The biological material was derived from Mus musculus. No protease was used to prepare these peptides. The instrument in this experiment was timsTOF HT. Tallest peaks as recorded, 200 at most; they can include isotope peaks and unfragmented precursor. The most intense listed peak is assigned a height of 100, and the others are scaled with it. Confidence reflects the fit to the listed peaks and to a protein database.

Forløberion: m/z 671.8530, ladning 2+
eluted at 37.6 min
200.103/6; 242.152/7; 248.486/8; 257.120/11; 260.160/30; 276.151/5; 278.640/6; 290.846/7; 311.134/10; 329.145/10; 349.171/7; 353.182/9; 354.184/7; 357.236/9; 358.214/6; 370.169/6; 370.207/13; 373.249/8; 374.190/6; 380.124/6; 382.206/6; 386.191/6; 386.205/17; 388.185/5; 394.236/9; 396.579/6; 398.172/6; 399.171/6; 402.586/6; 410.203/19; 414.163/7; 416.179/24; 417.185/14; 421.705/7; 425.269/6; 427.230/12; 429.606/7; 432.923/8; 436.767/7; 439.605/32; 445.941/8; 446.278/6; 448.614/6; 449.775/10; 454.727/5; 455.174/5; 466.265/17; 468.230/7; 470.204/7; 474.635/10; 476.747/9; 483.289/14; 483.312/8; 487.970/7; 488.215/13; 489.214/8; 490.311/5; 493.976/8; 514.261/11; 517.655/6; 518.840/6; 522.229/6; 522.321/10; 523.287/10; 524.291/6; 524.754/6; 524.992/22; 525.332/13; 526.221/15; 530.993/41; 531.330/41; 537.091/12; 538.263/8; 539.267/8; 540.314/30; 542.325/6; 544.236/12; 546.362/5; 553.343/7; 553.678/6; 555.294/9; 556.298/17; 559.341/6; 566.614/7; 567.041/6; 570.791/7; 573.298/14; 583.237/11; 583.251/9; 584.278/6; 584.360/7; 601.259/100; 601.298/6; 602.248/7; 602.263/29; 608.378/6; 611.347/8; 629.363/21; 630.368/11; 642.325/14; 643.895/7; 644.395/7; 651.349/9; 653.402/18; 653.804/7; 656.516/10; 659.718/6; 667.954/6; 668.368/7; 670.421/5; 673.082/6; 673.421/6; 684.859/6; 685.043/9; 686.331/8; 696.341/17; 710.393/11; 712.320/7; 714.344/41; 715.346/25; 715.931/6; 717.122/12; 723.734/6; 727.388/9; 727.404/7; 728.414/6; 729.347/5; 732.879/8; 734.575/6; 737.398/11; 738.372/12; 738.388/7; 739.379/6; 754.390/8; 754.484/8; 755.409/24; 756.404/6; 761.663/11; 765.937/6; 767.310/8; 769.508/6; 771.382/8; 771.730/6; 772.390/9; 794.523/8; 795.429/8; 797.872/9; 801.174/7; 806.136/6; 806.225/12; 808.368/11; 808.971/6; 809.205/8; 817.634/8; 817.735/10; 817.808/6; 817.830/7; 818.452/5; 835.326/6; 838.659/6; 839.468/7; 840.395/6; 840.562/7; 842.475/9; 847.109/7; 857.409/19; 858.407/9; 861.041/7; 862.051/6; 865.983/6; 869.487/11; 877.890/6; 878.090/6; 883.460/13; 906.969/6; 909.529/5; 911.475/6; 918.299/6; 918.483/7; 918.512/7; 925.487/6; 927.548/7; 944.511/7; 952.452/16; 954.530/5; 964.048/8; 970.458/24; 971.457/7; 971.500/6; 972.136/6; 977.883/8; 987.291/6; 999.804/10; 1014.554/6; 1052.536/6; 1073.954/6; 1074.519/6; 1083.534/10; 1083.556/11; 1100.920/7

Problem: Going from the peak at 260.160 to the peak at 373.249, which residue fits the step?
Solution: Gap of 113.089 observed, consistent with residue mass 113.084 for leucine or isoleucine (L/I).

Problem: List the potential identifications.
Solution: (+42.01)-ASQSQGIQQLLQ (prob. 99%)

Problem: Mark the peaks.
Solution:
y2-18: 242.152
y2: 260.160
b3-18: 311.134
b3: 329.145
internal IQQ: 370.207
y3: 373.249
internal SQGI: 386.205
a4: 388.185
b4-18: 398.172
b4: 416.179
b4 isotope: 417.185
internal QGIQ: 427.230
y4-18: 483.289
b5-18: 526.221
b5: 544.236
b6-18: 583.251
b6: 601.259
b6 isotope: 602.263
y5: 629.363
y5 isotope: 630.368
b7-18: 696.341
b7: 714.344
b7 isotope: 715.346
b9-18: 952.452
b9: 970.458
b9 isotope: 971.457
y9: 1014.554
b10: 1083.534